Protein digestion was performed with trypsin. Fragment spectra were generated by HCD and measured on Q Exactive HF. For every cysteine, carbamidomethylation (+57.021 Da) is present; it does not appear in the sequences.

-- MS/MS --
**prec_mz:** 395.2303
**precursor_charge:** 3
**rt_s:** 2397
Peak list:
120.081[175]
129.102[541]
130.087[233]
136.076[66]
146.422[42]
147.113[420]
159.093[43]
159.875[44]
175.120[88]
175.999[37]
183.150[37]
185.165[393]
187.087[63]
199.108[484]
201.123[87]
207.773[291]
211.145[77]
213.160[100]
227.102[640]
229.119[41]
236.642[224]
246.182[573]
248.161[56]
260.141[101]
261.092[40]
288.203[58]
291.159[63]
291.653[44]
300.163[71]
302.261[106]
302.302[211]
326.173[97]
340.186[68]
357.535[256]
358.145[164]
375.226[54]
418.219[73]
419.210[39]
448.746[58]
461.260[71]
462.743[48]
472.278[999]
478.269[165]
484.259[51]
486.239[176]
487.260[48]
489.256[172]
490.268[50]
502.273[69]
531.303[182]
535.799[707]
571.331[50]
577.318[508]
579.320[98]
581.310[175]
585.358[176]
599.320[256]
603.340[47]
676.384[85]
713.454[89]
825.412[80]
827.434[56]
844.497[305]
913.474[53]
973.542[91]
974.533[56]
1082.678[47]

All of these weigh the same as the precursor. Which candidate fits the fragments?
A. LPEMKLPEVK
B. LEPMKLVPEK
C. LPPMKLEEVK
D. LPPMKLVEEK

Chosen: A (LPEMKLPEVK).

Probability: 99%
Fragment matches:
- y1-H2O+, 129.102
- y1-NH3+, 130.087
- y1+, 147.113
- a2+, 183.150
- internal PE-CO, 199.108
- internal EV-CO, 201.123
- b2+, 211.145
- internal PE, 227.102
- internal EV, 229.119
- y4++, 236.642
- y2+, 246.182
- internal MK, 260.141
- internal EM, 261.092
- b5-H2O++, 291.159
- b5-NH3++, 291.653
- b5++, 300.163
- internal PEV, 326.173
- b3+, 340.186
- y9+++, 357.535
- internal PEM, 358.145
- y3+, 375.226
- y4+, 472.278
- y8-H2O++, 478.269
- internal PEMK, 486.239
- internal EMKL, 502.273
- y9++, 535.799
- a5+, 571.331
- b5-H2O+, 581.310
- y5+, 585.358
- b5+, 599.320
- y6+, 713.454
- y7+, 844.497
- y8+, 973.542